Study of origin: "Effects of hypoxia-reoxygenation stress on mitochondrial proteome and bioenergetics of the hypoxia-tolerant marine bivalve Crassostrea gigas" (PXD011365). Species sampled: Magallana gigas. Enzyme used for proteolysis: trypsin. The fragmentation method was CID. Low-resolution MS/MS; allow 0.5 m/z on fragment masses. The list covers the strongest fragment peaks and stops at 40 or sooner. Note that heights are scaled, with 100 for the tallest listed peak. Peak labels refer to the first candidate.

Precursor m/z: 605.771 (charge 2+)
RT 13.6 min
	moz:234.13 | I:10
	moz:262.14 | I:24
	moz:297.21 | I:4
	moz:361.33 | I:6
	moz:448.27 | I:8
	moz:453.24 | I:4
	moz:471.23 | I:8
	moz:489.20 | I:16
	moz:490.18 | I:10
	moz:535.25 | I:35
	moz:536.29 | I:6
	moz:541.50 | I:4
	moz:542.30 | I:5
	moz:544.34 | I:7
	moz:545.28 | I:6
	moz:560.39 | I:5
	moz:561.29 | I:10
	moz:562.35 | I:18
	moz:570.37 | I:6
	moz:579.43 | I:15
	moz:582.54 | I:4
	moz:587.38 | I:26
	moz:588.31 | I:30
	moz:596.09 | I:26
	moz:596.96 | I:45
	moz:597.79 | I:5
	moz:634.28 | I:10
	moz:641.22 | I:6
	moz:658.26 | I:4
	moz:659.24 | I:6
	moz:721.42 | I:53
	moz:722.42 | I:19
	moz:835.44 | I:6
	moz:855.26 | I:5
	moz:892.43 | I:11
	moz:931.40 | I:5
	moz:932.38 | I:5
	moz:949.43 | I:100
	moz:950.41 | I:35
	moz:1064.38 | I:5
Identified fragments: 234.13 = a2, 262.14 = y2 or b2, 448.27 = y4, 490.18 = b5, 535.25 = y5, 536.29 = y5 isotope, 562.35 = y11++, 596.96 = precursor-H2O++, 634.28 = y6, 658.26 = b7-H2O, 659.24 = b7-NH3, 721.42 = y7, 722.42 = y7 isotope, 835.44 = y8, 892.43 = y9, 949.43 = y10, 950.41 = y10 isotope, 1064.38 = b11
Best match: SC[Propionamide]GGNSVSSVDK, probability 75%